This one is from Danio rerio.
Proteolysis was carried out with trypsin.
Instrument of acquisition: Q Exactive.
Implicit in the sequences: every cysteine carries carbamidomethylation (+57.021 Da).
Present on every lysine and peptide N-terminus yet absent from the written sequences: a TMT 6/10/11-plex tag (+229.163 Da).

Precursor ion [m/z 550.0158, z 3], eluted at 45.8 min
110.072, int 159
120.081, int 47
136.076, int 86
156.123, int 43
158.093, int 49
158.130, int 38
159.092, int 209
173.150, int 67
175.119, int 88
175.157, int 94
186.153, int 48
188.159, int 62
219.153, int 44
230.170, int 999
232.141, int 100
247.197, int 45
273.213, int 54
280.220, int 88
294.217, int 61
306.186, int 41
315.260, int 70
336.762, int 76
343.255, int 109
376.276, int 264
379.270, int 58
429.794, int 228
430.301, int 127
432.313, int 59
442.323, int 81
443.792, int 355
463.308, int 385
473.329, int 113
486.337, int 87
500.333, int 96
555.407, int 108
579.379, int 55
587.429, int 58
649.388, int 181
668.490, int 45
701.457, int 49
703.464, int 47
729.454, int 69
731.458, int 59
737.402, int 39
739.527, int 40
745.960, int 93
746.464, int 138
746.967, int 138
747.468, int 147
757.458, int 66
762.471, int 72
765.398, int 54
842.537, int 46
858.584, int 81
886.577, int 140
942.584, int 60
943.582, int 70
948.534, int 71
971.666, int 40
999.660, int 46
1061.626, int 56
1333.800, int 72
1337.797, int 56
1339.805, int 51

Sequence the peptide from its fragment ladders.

The precursor ion at m/z 550.0158 carries charge 3+, so its neutral mass is 1647.026 Da.

y series | from C-terminus | start H2O + H+ (19.018):
y1 376.276: +357.258 = K(+229.16)
y2 463.308: +87.032 = S
y3 649.388: +186.080 = W
y4 762.471: +113.083 = L/I
y 948.534: +186.063 = a gap that could be W, or A + D, or E + G
y 1061.626: +113.092 = L/I
Last y ion to MH+: 586.41 = K(+229.16) with the terminal +229.16

b ladder from the N-terminus, baseline proton = 1.007:
b1 587.429: +586.422 = K(+229.16) with the terminal +229.16
b 886.577: +299.148 = a gap that could be L/I + W
b 999.660: +113.083 = L/I
Delta mass, final b ion to full peptide (MH+ minus water): 630.36 = a stretch that the mass alone does not identify

These steps get as far as KL[gap 186.063]LWSK, leaving the gaps open. Read L as L or I.

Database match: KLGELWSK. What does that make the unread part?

GE accounts for the 186.063 gap (calc. 186.064).
Whole peptide: calculated 1647.033 Da, measured 1647.026.

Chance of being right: 99%
Explained peaks: imm. W = 159.092, whole tag = 230.170, b1 2+ = 294.217, y1 = 376.276, b3 2+ = 379.270, b4 2+ = 443.792, y2 = 463.308, b5 2+ = 500.333, b1 = 587.429, y3 = 649.388, b3-H2O = 739.527, y4 = 762.471, a4 = 858.584, b4 = 886.577, y6 = 948.534, a5 = 971.666, b5 = 999.660, y7 = 1061.626